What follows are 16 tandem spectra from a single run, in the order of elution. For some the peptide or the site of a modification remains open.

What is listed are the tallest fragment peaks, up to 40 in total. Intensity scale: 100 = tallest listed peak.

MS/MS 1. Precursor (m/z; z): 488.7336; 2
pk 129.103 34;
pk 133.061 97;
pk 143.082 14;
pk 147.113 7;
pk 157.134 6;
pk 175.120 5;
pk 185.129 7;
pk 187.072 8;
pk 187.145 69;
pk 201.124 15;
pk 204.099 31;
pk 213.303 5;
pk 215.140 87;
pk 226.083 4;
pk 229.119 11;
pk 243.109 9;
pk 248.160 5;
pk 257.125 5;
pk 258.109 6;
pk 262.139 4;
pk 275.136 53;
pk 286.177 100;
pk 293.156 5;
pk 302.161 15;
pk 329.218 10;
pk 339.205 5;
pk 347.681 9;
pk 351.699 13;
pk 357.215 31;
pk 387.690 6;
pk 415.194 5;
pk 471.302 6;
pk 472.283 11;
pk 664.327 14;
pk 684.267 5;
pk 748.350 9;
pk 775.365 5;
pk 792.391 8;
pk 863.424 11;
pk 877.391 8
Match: VEEQTENK
ID confidence: tentative, 55%
Alternative assignments: none found
Measured neutral mass: 975.453 Da
Annotated peaks:
ion	m/z
y(1)-H2O	129.103
y(1)	147.113
a(2)	201.124
b(2)	229.119
y(6)	748.350
y(7)	877.391

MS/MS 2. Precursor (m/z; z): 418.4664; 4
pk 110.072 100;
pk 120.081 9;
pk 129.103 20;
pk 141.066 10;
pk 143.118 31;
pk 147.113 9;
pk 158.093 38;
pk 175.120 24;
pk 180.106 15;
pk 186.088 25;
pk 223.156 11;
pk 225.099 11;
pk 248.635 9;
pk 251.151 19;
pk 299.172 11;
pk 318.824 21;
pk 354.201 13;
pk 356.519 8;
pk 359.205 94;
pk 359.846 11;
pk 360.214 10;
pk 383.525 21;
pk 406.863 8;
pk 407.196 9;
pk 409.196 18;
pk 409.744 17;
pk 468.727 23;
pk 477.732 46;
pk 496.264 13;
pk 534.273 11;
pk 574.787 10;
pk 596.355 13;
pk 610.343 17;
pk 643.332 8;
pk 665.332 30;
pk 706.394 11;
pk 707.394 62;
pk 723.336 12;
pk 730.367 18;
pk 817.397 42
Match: no reliable match
Measured neutral mass: 1669.836 Da

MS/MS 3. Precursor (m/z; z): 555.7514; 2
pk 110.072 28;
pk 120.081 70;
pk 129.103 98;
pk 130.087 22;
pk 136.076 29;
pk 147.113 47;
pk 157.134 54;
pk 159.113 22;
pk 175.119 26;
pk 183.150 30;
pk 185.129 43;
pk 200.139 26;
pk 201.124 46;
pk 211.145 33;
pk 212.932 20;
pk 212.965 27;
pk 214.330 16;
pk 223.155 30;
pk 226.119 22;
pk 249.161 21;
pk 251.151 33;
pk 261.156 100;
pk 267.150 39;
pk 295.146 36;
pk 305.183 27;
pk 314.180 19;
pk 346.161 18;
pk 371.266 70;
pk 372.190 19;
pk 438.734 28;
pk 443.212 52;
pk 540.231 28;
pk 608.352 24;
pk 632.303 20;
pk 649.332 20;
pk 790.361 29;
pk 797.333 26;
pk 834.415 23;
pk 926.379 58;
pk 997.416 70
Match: IAEEQYN(deam)DK
ID confidence: fairly confident, 90%
Alternative assignments: none found
Molecular formula: C47H71N11O20
From protein: Endoplasmin (hsp90b1, Q7T3L3)
Residues: 475-483
Measured neutral mass: 1109.488 Da
Annotated peaks:
ion	m/z
y(1)-H2O	129.103
y(1)-NH3	130.087
immonium Y	136.076
y(1)	147.113
a(2)	157.134
b(2)	185.129
b(4)	443.212
y(4)	540.231
y(6)	797.333
y(7)	926.379
y(8)	997.416

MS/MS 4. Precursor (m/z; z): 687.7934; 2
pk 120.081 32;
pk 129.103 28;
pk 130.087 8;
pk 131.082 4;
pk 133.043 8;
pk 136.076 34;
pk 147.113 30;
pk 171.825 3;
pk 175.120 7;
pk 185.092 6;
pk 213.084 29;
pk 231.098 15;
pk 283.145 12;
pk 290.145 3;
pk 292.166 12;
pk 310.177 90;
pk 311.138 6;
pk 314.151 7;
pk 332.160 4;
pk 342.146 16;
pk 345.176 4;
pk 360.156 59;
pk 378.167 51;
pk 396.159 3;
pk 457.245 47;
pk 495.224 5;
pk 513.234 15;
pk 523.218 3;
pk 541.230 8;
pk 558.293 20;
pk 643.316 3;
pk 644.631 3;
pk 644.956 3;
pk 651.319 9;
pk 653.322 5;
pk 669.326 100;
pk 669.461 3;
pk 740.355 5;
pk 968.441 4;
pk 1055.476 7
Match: SAC(cam)SNNSSYIDR as its M+1 isotope
ID confidence: fairly confident, 85%
Alternative assignments: none found
Molecular formula: C53H84N18O23S
From protein: Transformation/transcription domain-associated protein (trrap, A0A0R4ITC5)
Residues: 2255-2266
Measured neutral mass: 1373.572 Da (M+1 peak)
Annotated peaks:
ion	m/z
a(2)	131.082
immonium C(cam)	133.043
immonium Y	136.076
y(1)	175.120
y(2)	290.145
y(5)	653.322
y(6)	740.355
y(8)	968.441
y(9)	1055.476

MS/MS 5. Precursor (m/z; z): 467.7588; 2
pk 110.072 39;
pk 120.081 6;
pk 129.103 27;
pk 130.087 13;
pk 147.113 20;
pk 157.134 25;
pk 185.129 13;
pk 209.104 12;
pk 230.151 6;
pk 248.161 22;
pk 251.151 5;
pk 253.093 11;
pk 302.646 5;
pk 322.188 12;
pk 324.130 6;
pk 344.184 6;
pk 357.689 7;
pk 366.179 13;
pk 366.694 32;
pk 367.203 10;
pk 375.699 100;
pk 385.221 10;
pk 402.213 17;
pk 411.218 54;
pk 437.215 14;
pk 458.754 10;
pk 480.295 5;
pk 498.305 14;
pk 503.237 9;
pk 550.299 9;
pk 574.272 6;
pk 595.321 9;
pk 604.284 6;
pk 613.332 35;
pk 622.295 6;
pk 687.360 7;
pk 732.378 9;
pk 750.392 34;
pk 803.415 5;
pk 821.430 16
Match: IAHDIHTK
ID confidence: confident, 99%
Alternative assignments: none found
Molecular formula: C41H67N13O12
From protein: N-acetyltaurine hydrolase (pter, Q0P3Z2)
Residues: 295-302
Measured neutral mass: 933.503 Da
Annotated peaks:
ion	m/z
immonium H	110.072
y(1)-H2O	129.103
y(1)-NH3	130.087
y(1)	147.113
a(2)	157.134
b(2)	185.129
int. AH	209.104
y(2)-H2O	230.151
y(2)	248.161
int. IH	251.151
int. HD	253.093
b(3)	322.188
int. AHD	324.130
b(6)++	344.184
int. HDI	366.179
y(6)-H2O++	366.694
y(6)++	375.699
y(3)	385.221
y(7)-H2O++	402.213
y(7)++	411.218
b(4)	437.215
precursor-H2O++	458.754
y(4)-H2O	480.295
y(4)	498.305
int. HDIH	503.237
b(5)	550.299
y(5)-H2O	595.321
y(5)	613.332
b(6)	687.360
y(6)-H2O	732.378
y(6)	750.392
y(7)-H2O	803.415
y(7)	821.430

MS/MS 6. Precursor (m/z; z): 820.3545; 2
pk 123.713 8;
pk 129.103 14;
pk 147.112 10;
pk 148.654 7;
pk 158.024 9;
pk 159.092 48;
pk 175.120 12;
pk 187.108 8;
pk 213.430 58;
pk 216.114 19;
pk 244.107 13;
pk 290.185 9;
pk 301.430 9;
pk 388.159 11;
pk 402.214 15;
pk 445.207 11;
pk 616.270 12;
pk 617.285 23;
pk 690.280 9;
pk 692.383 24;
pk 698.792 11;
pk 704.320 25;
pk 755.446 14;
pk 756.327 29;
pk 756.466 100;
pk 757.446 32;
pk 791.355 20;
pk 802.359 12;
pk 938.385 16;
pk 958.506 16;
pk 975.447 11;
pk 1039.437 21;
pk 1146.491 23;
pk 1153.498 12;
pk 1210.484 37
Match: VSGWGNTM(ox)SSTAD(-h2o)SNK
ID confidence: tentative, 40%
Alternative assignments: VSGWGNTM(ox)SSTADS(-h2o)NK - doubtful, 35%; VSGWGNTM(ox)SST(-h2o)ADSNK - doubtful, 10%
The fragments leave the site open.
Measured neutral mass: 1638.694 Da
Annotated peaks, taking the likeliest candidate:
ion	m/z
y(1)-H2O	129.103
y(1)	147.112
immonium W	159.092
b(2)	187.108
int. SGWG	388.159
y(4)	445.207
y(6)	617.285
y(13)-NH3++	690.280
y(13)++	698.792
y(7)	704.320
y(8)	791.355
y(9)	938.385
y(10)	1039.437
y(11)	1153.498
y(12)	1210.484

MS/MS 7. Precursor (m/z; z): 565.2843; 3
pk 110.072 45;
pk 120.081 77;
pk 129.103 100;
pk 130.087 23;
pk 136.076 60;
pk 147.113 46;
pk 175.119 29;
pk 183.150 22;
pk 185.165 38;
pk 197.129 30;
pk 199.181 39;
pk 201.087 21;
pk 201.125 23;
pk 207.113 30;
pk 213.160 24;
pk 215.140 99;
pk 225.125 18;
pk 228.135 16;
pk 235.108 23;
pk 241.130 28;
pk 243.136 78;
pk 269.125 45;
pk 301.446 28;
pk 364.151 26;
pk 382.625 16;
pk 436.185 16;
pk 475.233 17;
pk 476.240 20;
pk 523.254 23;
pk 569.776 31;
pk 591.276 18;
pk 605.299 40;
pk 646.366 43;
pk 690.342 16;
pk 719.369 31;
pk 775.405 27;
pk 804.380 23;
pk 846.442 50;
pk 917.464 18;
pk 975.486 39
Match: ELLEAYEAEGK(cam)ATGR
ID confidence: leaning, 70%
Alternative assignments: none found
Measured neutral mass: 1692.831 Da
Annotated peaks:
ion	m/z
immonium Y	136.076
y(1)	175.119
a(2)	215.140
b(2)-H2O	225.125
b(2)	243.136
int. EAY	364.151
y(10)++	569.776
y(11)++	605.299
y(6)	646.366
b(6)	719.369
y(7)	775.405
y(8)	846.442
y(9)	975.486

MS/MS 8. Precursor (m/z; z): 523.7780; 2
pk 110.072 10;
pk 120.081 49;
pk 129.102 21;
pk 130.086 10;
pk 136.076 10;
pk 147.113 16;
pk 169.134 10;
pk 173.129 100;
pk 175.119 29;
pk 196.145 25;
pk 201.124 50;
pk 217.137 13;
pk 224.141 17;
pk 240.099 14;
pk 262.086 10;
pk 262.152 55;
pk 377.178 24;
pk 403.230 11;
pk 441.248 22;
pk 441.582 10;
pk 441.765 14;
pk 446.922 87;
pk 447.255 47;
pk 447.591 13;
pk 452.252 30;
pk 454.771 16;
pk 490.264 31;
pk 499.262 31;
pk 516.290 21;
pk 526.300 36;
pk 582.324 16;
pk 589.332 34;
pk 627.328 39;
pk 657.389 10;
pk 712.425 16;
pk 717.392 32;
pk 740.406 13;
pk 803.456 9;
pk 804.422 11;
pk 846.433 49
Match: SLEQVIDSR
ID confidence: confident, 99%
Alternative assignments: none found
Molecular formula: C43H75N13O17
From protein: Sterol carrier protein 2 (scp2a, Q6P4V5)
Residues: 198-206
Measured neutral mass: 1045.541 Da
Annotated peaks:
ion	m/z
a(2)	173.129
y(1)	175.119
b(2)	201.124
y(2)	262.152
y(3)	377.178
y(4)	490.264
y(5)	589.332
y(6)	717.392
y(7)	846.433

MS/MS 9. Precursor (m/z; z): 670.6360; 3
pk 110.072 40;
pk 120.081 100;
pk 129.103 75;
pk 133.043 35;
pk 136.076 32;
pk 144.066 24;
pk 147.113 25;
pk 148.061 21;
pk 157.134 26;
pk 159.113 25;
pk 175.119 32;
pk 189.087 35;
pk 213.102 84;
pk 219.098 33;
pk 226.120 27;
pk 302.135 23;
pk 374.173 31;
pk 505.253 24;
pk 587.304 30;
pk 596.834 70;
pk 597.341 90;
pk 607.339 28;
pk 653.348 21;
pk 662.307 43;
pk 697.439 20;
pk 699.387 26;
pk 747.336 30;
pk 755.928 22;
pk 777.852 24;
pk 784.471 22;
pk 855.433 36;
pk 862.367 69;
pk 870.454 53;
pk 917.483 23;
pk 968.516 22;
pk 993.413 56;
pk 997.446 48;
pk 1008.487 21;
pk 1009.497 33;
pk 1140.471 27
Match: N(deam)TGSNKPAVFMDC(cam)GFHAR
ID confidence: tentative, 50%
Alternative assignments: NTGSN(deam)KPAVFMDC(cam)GFHAR - doubtful, 35%
The fragments leave the site open.
From protein: Carboxypeptidase B (cpb1, F1QJN9)
Residues: 160-177
Measured neutral mass: 2008.886 Da
Annotated peaks, taking the likeliest candidate:
ion	m/z
immonium H	110.072
immonium F	120.081
immonium C(cam)	133.043
y(1)	175.119
a(2)	189.087
b(6)++	302.135
y(6)++	374.173
y(5)	587.304
y(6)	747.336
y(7)	862.367
y(8)	993.413
y(9)	1140.471

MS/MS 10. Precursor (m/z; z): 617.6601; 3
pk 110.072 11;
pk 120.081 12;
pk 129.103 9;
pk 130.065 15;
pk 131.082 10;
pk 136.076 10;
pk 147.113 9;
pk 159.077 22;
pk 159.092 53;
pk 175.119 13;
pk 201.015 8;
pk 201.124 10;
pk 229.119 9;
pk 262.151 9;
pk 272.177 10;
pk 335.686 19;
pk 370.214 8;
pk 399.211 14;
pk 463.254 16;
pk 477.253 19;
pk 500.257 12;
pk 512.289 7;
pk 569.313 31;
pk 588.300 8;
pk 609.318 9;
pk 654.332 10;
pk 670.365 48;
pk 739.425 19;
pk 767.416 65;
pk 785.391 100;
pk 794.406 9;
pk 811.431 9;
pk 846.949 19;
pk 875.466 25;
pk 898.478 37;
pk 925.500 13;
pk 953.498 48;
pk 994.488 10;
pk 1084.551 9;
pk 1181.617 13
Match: TGANRPGIWIDTGIHSR
ID confidence: tentative, 50%
Alternative assignments: TGANRPGIWIDTGLHSR - tentative, 50%
These differ only by I and L, which have the same mass.
Measured neutral mass: 1849.958 Da
Annotated peaks, taking the likeliest candidate:
ion	m/z
immonium H	110.072
a(2)	131.082
b(2)	159.077
immonium W	159.092
y(1)	175.119
int. ID-CO	201.124
int. ID	229.119
y(2)	262.151
y(6)++	335.686
y(3)	399.211
b(9)++	477.253
b(5)	500.257
y(4)	512.289
y(5)	569.313
b(7)	654.332
y(6)	670.365
a(8)	739.425
b(8)	767.416
y(7)	785.391
y(14)++	811.431
y(15)++	846.949
y(16)++	875.466
y(8)	898.478
a(9)	925.500
b(9)	953.498
y(9)	1084.551
b(11)	1181.617

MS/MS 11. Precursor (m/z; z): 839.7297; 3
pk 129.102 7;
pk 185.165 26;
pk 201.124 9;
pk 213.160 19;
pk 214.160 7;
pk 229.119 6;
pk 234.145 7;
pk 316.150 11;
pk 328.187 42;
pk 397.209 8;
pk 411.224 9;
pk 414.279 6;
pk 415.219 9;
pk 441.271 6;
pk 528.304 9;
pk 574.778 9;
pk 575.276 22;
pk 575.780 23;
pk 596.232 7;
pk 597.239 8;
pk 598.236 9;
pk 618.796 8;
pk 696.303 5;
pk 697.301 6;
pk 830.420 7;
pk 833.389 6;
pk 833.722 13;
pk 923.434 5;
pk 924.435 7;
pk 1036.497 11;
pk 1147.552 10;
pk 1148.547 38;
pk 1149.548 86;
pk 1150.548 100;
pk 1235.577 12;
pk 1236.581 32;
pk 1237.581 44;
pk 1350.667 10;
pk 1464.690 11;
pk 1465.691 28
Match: QLWDLRDDLKEC(cam)ESGPPQDSK as its M+1 isotope
ID confidence: tentative, 40%
Alternative assignments: none found
Measured neutral mass: 2516.167 Da (M+1 peak)
Annotated peaks:
ion	m/z
y(1)-H2O	129.102
y(2)	234.145
precursor-H2O+++	833.389
precursor-NH3+++	833.722
b(15)++	923.434

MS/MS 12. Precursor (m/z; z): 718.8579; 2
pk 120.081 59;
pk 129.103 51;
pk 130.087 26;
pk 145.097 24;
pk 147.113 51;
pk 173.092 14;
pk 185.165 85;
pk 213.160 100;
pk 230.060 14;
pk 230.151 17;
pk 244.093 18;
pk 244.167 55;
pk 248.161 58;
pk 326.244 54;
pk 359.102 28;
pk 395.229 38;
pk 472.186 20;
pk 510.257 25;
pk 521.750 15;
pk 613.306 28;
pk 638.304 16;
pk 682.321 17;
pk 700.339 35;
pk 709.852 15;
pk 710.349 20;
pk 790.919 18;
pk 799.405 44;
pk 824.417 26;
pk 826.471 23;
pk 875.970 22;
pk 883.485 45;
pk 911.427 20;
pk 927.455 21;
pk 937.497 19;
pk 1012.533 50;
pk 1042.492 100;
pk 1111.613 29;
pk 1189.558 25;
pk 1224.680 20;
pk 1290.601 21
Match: M(ox)QE(-h2o)LLSVQDFTK
ID confidence: fairly confident, 85%
Alternative assignments: none found
Molecular formula: C63H101N15O21S
From protein: EH domain-containing protein 1a isoform X1 (ehd1a, A0AC58H618)
Residues: 357-368
Measured neutral mass: 1435.701 Da
Annotated peaks:
ion	m/z
immonium F	120.081
y(1)-H2O	129.103
y(1)-NH3	130.087
y(1)	147.113
y(2)-H2O	230.151
int. QD	244.093
y(2)	248.161
y(3)	395.229
y(4)	510.257
b(5)	613.306
y(5)	638.304
b(6)-H2O	682.321
b(6)	700.339
precursor-H2O++	709.852
precursor-NH3++	710.349
b(7)	799.405
y(7)	824.417
b(8)	927.455
y(8)	937.497
b(9)	1042.492
b(10)	1189.558
b(11)	1290.601

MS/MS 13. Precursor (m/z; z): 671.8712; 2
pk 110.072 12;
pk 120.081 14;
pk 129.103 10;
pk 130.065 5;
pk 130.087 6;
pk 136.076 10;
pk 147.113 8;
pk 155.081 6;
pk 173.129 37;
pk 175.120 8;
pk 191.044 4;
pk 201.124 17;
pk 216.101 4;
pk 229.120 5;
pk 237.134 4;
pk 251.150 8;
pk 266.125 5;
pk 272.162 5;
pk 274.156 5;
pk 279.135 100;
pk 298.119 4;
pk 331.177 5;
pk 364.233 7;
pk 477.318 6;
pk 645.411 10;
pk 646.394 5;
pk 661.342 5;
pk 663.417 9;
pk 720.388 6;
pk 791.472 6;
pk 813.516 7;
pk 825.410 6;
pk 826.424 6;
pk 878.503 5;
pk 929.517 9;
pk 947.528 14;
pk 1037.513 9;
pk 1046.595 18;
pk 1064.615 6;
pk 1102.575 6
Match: IHLLSVQSSVPY
ID confidence: confident, 99%
Alternative assignments: none found
Molecular formula: C62H99N15O18
From protein: Fgg protein (fgg, Q7ZVG7)
Residues: 253-264
Measured neutral mass: 1341.728 Da
Annotated peaks:
ion	m/z
immonium H	110.072
immonium Y	136.076
int. LS-CO	173.129
int. LS	201.124
b(2)	251.150
y(2)	279.135
b(3)	364.233
b(4)	477.318
b(6)-H2O	645.411
b(6)	663.417
b(7)	791.472
b(8)	878.503
b(9)-H2O	947.528
b(10)-H2O	1046.595
b(10)	1064.615

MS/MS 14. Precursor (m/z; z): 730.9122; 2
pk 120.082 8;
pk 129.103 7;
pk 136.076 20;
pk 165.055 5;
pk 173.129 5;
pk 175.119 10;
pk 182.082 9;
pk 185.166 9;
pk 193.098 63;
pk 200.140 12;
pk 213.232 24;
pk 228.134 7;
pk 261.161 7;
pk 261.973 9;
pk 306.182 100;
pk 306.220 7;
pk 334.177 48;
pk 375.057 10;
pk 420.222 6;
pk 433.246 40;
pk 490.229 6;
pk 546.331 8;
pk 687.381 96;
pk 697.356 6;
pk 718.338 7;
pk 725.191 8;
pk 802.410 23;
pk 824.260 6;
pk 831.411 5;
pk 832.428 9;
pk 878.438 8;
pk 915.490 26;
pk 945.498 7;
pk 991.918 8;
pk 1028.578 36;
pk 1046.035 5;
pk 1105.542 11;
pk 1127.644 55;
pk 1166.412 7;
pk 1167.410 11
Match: (cam)-YIVILDPAVSTGR
ID confidence: leaning, 70%
Alternative assignments: none found
Measured neutral mass: 1459.810 Da
Annotated peaks:
ion	m/z
immonium Y	136.076
y(1)	175.119
a(1)	193.098
a(2)	306.182
b(2)	334.177
y(4)	420.222
b(3)	433.246
b(4)	546.331
y(7)	687.381
y(8)	802.410
y(9)	915.490
y(10)	1028.578
y(11)	1127.644

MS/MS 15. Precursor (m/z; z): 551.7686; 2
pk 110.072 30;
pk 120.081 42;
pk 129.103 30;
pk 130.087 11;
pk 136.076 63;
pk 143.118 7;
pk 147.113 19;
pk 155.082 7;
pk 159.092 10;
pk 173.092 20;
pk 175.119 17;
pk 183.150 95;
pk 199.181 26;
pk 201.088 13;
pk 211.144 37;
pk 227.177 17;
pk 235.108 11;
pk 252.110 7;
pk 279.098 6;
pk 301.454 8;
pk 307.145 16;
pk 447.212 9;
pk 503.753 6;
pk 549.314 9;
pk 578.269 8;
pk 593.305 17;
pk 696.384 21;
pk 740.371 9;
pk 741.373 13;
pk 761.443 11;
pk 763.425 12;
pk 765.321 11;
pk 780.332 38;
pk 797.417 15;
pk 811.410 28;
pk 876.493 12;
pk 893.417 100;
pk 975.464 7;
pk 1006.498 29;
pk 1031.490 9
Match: AGYDFNFLR
ID confidence: fairly confident, 90%
Alternative assignments: none found
Molecular formula: C52H71N13O14
From protein: Si:ch1073-126c3.2 (si:ch1073-126c3.2, B8JME6)
Residues: 122-130
Measured neutral mass: 1101.523 Da
Annotated peaks:
ion	m/z
immonium F	120.081
immonium Y	136.076
y(1)	175.119
y(4)	549.314
y(5)	696.384
y(6)	811.410
y(8)	1031.490

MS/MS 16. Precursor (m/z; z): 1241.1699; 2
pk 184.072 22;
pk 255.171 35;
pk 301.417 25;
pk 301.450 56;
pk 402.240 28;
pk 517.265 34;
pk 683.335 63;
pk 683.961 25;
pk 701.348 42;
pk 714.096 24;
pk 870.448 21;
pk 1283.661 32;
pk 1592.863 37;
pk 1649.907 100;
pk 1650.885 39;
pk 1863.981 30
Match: (fo)-LLFDTTIGPLVFADQYLQLSAK
ID confidence: tentative, 40%
Alternative assignments: none found
Measured neutral mass: 2480.325 Da
Annotated peaks:
ion	m/z
b(2)	255.171
b(3)	402.240
b(4)	517.265
b(6)-H2O	701.348
y(11)	1283.661
y(14)	1592.863
y(15)	1649.907

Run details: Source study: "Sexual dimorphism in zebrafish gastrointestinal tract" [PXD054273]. Sample: Danio rerio. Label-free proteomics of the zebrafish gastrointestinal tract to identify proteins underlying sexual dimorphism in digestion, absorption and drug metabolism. Sample details: material: gastrointestinal tract. Protease for the digest: trypsin. Tandem mass spectra were obtained on Q Exactive HF by means of HCD fragmentation.